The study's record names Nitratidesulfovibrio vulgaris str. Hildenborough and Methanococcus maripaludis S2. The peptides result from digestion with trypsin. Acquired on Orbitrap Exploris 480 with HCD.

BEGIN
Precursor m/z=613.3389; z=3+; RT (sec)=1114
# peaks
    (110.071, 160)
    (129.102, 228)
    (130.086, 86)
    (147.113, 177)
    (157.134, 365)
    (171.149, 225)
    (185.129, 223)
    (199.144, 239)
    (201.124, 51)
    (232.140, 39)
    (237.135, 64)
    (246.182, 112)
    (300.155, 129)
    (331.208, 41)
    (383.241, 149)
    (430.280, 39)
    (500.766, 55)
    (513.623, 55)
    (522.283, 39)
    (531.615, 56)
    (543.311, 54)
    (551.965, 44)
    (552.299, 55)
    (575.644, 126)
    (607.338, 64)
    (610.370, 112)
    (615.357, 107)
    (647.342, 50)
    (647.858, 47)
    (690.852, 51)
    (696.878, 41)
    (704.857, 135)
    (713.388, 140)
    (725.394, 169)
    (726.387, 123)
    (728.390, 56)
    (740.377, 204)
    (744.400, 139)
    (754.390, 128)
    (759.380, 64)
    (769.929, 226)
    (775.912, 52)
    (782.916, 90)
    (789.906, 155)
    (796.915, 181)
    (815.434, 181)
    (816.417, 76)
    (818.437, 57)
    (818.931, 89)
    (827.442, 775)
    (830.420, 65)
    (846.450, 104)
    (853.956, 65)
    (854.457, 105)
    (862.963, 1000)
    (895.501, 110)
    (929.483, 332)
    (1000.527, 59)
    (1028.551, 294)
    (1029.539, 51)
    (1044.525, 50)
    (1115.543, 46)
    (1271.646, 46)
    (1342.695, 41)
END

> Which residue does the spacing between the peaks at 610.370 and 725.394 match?
The spacing of 115.024 matches aspartate (D), whose residue mass is 115.027.

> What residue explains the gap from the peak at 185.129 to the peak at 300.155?
The distance between the peaks is 115.026, which fits the residue mass of aspartate (D), 115.027.

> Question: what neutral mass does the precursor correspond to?
Computed: 1836.995 Da. Method: (m/z − 1.00728) × 3.

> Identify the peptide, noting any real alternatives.
IADLMRDKGIDQVHVK [0.99]

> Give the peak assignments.
  862.963 y15++
  827.442 y14++
  157.134 a2
  129.102 y1-H2O
  769.929 y13++
  185.129 b2
  796.915 b14++
  147.113 y1
  725.394 y6
  110.071 Imm-H
  383.241 y3
  713.388 y12++
  300.155 b3
  575.644 y15+++
  246.182 y2
  610.370 y5
  895.501 y8
  854.457 y15-H2O++ isotope
  846.450 b15++
  818.931 y14-NH3++
  130.086 y1-NH3
  853.956 y15-H2O++
  607.338 p-H2O+++
  237.135 internal VH
  1000.527 b9
  818.437 y14-H2O++
  728.390 b13++
  500.766 b9++
  552.299 y14+++ isotope
  513.623 y13+++
  551.965 y14+++
Probably mixed in: VVVNAENAVVGR (2+, m/z 613.85): b2 199.144, y2 232.140, y3 331.208, y4 430.280, y6 615.357, y7 744.400, y8 815.434, y9 929.483, y10 1028.551